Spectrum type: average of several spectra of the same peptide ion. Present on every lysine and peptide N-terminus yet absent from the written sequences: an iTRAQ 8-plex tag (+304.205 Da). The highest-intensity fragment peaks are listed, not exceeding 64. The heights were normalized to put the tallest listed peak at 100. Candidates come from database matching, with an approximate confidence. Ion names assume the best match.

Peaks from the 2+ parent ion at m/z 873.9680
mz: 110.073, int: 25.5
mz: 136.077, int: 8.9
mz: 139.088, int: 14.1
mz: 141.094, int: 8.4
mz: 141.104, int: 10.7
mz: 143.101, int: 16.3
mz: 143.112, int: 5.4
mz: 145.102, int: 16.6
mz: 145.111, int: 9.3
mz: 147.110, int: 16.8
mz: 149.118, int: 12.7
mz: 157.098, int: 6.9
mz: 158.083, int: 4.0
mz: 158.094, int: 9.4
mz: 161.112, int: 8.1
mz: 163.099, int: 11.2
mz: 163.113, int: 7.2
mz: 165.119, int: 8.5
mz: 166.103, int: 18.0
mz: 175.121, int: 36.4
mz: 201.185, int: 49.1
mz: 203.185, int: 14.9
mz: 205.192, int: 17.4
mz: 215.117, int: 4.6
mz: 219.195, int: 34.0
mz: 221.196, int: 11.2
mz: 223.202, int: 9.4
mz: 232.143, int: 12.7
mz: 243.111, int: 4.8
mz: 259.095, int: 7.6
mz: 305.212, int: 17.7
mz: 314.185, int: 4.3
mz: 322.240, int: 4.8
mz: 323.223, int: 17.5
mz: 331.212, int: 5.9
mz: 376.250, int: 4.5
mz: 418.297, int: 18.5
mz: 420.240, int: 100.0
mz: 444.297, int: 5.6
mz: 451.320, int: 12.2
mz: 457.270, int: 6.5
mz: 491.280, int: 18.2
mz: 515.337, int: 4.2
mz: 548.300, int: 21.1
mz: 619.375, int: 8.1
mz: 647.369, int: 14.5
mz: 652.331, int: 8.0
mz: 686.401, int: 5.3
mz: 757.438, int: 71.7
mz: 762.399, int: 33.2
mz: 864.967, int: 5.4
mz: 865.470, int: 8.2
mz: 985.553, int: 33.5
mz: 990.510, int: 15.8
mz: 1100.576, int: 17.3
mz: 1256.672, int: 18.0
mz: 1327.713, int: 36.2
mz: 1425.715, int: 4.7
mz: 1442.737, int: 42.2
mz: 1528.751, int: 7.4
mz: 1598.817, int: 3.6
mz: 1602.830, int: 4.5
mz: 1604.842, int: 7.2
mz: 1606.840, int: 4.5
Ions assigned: 175.121 y(1), 232.143 y(2), 331.212 y(3), 444.297 y(4), 515.337 y(5), 686.401 y(7), 757.438 y(8), 985.553 y(10), 1100.576 y(11), 1256.672 y(13), 1327.713 y(14), 420.240 b(1), 491.280 b(2), 548.300 b(3), 647.369 b(4), 762.399 b(5), 990.510 b(7), 158.094 y(1)-NH3, 215.117 y(2)-NH3, 314.185 y(3)-NH3, 619.375 a(4), 864.967 precursor-H2O 2+, 865.470 precursor-NH3 2+, 157.098 internal-GV, 243.111 internal-AGN, 305.212 whole tag
Possible sequences: {"DAGVDIDAGNALVGR": "confident, 99%"}
Modified residues: only the fixed ones
Formula: C66[13C]7H123N22[15N]O26
Matched intensity: 51%
Source protein: Phosphoribosylformylglycinamidine cyclo-ligase (purM, P08178)

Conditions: The sample was taken from Escherichia coli. The fragmentation method was HCD.